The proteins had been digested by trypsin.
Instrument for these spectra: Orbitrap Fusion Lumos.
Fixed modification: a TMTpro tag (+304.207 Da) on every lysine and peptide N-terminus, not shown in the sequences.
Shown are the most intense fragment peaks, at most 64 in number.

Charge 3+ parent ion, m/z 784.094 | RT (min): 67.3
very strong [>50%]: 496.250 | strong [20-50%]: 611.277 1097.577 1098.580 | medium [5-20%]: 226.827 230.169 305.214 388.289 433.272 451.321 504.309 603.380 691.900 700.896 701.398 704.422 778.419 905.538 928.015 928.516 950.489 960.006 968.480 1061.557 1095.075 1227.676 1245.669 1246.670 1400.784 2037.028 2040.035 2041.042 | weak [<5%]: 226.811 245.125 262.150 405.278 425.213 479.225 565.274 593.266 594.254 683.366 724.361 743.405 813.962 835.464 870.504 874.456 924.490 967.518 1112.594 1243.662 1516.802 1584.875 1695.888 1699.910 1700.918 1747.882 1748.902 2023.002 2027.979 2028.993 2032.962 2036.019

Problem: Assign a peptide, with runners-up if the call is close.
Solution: {"QAVTMDKPFLN[Deamidated]AYSR": 0.99}

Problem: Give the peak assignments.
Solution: y2 +SR = 262.150, y3 +Y = 425.213, y4 +A = 496.250, y5 +N[Deamidated] = 611.277, y6 +L = 724.361, y8 +PF = 968.480, y9 +K = 1400.784, y9^2+ = 700.896, y12 +TMD = 1747.882, y12^2+ = 874.456, b1 +Q = 433.272, b2 +A = 504.309, b3 +V = 603.380, b4 +T = 704.422, b5 +M = 835.464, b6 +D = 950.489, b7^2+ +K = 691.900, b9^2+ +PF = 813.962, b10^2+ +L = 870.504, b11^2+ +N[Deamidated] = 928.015, y2-NH3 = 245.125, y4-NH3 = 479.225, y5-H2O = 593.266, y5-NH3 = 594.254, a1 = 405.278, p-NH3^3+ = 778.419, tag ion = 305.214, y9^2+ isotope = 701.398, b11^2+ isotope = 928.516

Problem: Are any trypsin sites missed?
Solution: Missed cleavages: none.

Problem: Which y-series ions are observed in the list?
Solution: y2, y3, y4, y5, y6, y8, y9 and y12.

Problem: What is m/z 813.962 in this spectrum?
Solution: The identity of the m/z 813.962 peak is b9^2+: the first 9 residues (QAVTMDKPF), charge 2+.